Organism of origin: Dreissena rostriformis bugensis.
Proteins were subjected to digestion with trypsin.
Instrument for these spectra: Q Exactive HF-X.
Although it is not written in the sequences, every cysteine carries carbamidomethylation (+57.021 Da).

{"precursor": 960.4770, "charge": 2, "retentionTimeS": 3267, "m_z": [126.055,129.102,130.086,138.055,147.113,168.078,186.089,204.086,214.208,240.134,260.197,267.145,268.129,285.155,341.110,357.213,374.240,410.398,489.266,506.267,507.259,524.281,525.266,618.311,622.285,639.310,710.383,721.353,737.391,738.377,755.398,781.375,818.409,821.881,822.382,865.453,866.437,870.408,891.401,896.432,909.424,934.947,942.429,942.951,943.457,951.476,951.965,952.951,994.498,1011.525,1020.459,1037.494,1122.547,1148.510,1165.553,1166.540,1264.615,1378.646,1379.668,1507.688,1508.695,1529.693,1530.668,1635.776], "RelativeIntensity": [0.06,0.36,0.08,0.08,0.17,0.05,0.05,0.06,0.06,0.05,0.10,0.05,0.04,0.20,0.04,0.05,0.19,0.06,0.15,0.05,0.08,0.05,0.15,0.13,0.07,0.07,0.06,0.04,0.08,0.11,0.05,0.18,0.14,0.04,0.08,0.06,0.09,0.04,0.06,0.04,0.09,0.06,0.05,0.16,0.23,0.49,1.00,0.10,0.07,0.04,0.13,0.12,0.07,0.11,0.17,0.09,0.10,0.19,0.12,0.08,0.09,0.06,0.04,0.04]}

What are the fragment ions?
y1 +K 147.113, y2 +I 260.197, y3 +N 374.240, y4 +D 489.266, y5 +E 618.311, y6 +Y 781.375, y7 +Q 909.424, y8 +Q 1037.494, y9 +Q 1165.553, y10 +V 1264.615, y11 +N 1378.646, y12 +E 1507.688, y13 +K 1635.776, y13++ 818.409, y15++ +GV 896.432, b2 +QG 186.089, b3 +V 285.155, b7 755.398, b9 +QQ 1011.525, b9++ 506.267, y1-H2O 129.102, y1-NH3 130.086, y3-NH3 357.213, y8-NH3 1020.459, y9-NH3 1148.510, b2-H2O 168.078, b3-H2O 267.145, b3-NH3 268.129, b5-H2O 524.281, b5-NH3 525.266, b6-NH3 639.310, b7-H2O 737.391, b7-NH3 738.377, b8-H2O 865.453, b8-NH3 866.437, b9-NH3 994.498, b10-NH3 1122.547, b13-NH3 1529.693, b14-H2O++ 821.881, b14-NH3++ 822.382, precursor-H2O++ 951.476, precursor-NH3++ 951.965, y12 M+1 1508.695

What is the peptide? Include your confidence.
1. QGVKENVQQQYEDNIK | near certain

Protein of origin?
Urocanate hydratase (DPMN_005635, A0A9D4MSN1, Dreissena polymorpha), residues 479 to 494.

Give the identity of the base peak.
The peak at m/z 951.965 is the ion precursor-NH3++, which here means the whole peptide after loss of ammonia.

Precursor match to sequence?
Theory gives m/z 960.4765; the error is then +0.5 ppm.